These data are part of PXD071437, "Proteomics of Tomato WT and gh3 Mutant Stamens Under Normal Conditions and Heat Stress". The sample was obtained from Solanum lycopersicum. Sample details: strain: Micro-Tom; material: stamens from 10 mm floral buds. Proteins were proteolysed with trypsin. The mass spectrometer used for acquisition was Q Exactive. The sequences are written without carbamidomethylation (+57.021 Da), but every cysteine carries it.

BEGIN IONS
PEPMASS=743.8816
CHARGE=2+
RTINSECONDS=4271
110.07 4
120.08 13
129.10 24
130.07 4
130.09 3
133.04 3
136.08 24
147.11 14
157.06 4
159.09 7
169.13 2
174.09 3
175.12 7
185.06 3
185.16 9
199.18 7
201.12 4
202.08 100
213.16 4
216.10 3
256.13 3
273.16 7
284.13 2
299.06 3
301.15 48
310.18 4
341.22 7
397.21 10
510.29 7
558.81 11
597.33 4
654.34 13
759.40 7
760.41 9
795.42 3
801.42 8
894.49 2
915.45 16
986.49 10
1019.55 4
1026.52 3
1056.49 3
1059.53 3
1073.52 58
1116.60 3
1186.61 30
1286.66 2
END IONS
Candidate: SNVLSANFGSLSYK
Est. probability: 99%
Close rivals: none found
Elemental formula: C66H103N17O22; Calculated mass: 1485.7464 Da; Mass error: +1.5 ppm; Matched intensity: 80%; Backbone bonds with an ion: 12 of 13; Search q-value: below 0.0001; Measured neutral mass: 1485.749 Da; Residues the ladder does not order: S1-N2
Fragment assignments: 120.08 Imm-F | 129.10 y_1-H2O | 130.09 y_1-NH3 | 136.08 Imm-Y | 147.11 y_1 | 174.09 a_2 | 185.06 b_2-NH3 | 185.16 internal-VL-CO | 201.12 internal-LS | 202.08 b_2 | 213.16 internal-VL | 273.16 a_3 | 284.13 b_3-NH3 | 301.15 b_3 | 310.18 y_2 | 397.21 y_3 | 510.29 y_4 | 597.33 y_5 | 654.34 y_6 | 801.42 y_7 | 915.45 y_8 | 986.49 y_9 | 1056.49 y_10-NH3 | 1073.52 y_10 | 1186.61 y_11